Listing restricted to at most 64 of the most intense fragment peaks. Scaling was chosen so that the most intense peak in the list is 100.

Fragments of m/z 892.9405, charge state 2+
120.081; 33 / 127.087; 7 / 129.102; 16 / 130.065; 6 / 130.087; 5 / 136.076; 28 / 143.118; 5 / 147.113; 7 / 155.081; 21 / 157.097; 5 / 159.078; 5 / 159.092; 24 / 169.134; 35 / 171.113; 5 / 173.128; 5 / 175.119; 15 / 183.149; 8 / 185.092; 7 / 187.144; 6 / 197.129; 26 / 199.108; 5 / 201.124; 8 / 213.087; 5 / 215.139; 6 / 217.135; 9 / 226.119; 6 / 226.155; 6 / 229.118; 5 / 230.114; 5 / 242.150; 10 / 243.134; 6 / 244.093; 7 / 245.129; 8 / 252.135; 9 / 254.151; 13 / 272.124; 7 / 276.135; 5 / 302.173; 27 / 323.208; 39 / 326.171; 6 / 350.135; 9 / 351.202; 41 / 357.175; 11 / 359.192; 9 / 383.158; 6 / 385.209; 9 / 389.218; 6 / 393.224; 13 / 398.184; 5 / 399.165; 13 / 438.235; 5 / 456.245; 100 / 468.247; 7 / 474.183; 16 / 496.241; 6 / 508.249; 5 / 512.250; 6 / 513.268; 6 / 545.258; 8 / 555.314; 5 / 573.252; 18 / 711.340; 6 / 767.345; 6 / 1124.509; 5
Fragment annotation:
* 302.173 = y3
* 359.192 = y4
* 555.314 = y6
* 242.150 = b2
* 357.175 = b3
* 456.245 = b4
* 513.268 = b5
* 438.235 = b4-H2O
* 496.241 = b5-NH3
* 252.135 = internal-PGP
* 254.151 = internal-VPG
* 272.124 = internal-DVG
* 351.202 = internal-VPGP
* 385.209 = internal-DVGL
* 474.183 = internal-PMGGM
* 573.252 = internal-PMGGMV
Proposed peptide: IQDVGLMPMGGMVPGPVS
Confidence: 90%
Molecular formula: C77H129N19O23S3
Theoretical neutral mass: 1783.8671 Da
Bonds covered: 7 of 17
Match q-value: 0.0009
Source protein: Large ribosomal subunit protein bL12m (Mrpl12, Q9DB15)
Position in protein: 93-110
Observed mass: 1783.866 Da
Specificity: one end was not made by the enzyme
Order not shown by the fragments: I1-Q2, L6-M12, V13-P14, P16-S18

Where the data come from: The biological source of the sample is Mus musculus. The study examines how loss of complex I subunit NDUFS4, in a mouse model of Leigh syndrome, affects complex I structure, assembly and function. This dataset gives label-free relative quantification of proteins in kidney mitochondrial membranes from wild-type and ndufs4 knockout littermates, with repeated injections of one sample per genotype. Conditions of this sample: material: kidney mitochondrial membranes; genotype: wild type; health: healthy; time: age 4-5 weeks. Digested with trypsin. Instrument: Q Exactive HF, HCD.